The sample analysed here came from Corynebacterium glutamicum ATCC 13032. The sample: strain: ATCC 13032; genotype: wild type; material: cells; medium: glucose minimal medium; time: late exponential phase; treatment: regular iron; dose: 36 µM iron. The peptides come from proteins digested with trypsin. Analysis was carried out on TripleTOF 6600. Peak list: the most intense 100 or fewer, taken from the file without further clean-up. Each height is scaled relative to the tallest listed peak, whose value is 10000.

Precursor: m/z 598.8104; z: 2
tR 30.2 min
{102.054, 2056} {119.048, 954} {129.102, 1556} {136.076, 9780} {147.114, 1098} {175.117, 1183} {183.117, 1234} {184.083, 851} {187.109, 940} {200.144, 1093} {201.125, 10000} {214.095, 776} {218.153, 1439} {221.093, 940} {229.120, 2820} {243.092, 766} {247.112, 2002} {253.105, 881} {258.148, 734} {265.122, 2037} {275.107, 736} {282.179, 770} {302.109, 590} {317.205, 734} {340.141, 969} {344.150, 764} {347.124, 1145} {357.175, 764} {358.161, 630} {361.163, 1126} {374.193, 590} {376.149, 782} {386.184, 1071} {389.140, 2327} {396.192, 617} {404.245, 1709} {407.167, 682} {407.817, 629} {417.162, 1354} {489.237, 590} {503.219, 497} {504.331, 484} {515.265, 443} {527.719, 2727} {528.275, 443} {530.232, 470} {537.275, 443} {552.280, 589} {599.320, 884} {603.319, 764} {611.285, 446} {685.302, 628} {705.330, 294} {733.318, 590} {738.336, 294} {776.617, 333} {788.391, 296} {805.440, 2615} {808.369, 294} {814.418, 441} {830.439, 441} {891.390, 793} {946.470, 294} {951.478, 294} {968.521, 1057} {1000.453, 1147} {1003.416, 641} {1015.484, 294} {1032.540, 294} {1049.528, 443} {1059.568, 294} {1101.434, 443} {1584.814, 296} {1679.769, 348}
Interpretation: VEYGGSSISVAK [0.90]
Mods: none; Calculated mass: 1195.6085 Da; Mass error: -1.9 ppm; Bonds covered: 5 of 11; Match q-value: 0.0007; Neutral mass: 1195.606 Da; Residues whose order the peaks leave open: V1-E2, G4-I8, S9-V10
Annotation: 129.102: y1-H2O, 136.076: imm. Y, 147.114: y1, 201.125: a2, 218.153: y2, 229.120: b2, 258.148: internal SVA, 404.245: y4, 805.440: y9, 951.478: y10-NH3, 968.521: y10